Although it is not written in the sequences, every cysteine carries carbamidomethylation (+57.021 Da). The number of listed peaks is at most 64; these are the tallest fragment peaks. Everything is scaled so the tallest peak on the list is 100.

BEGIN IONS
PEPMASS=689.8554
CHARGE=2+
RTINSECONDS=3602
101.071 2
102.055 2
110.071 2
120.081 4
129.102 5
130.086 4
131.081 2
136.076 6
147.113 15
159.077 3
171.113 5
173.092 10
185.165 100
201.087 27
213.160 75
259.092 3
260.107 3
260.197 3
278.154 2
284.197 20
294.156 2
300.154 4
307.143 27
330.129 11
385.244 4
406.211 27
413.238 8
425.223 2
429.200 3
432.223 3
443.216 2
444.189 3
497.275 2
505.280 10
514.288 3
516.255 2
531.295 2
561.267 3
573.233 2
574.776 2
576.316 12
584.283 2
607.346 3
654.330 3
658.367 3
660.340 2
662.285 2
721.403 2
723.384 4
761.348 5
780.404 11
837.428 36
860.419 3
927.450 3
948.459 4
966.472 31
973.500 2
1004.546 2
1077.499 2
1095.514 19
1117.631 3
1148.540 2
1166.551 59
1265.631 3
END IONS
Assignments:
- 147.113: y1
- 307.143: y2
- 406.211: y3
- 505.280: y4
- 576.316: y5
- 723.384: y6
- 780.404: y7
- 837.428: y8
- 966.472: y9
- 1095.514: y10
- 1166.551: y11
- 213.160: b2
- 284.197: b3
- 413.238: b4
- 973.500: b10
- 129.102: y1-H2O
- 130.086: y1-NH3
- 948.459: y9-H2O
- 1077.499: y10-H2O
- 1148.540: y11-H2O
- 574.776: y11-H2O++
- 185.165: a2
- 385.244: a4
- 171.113: int. VA
- 173.092: int. AE-CO
- 201.087: int. AE
- 259.092: int. EE
- 260.107: int. VC
- 300.154: int. VAE
- 330.129: int. AEE
- 429.200: int. VAEE
- 102.055: imm E
- 120.081: imm F
First choice: LVAEEGGFAVVCK, probability 99%
PTMs: only the fixed ones; Elemental formula: C61H99N15O19S; Share of listed intensity explained: 87%; Backbone bonds with an ion: 11 of 12; Protein match: Lysine-specific demethylase 5B (KDM5B, Q9UGL1); Protein positions: 136-148; Species: Homo sapiens; Precursor neutral mass: 1377.696 Da

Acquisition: In terms of species, the sample is from Homo sapiens. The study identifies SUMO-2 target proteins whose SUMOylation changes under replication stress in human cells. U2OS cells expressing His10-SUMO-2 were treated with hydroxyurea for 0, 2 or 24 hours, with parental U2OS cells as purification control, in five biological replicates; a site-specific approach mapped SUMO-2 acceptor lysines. Sample details: strain: U2OS; treatment: hydroxyurea; time: 2 h; extract: His10-SUMO-2 conjugate purification (denaturing). The sample was digested using trypsin. The fragmentation method was HCD.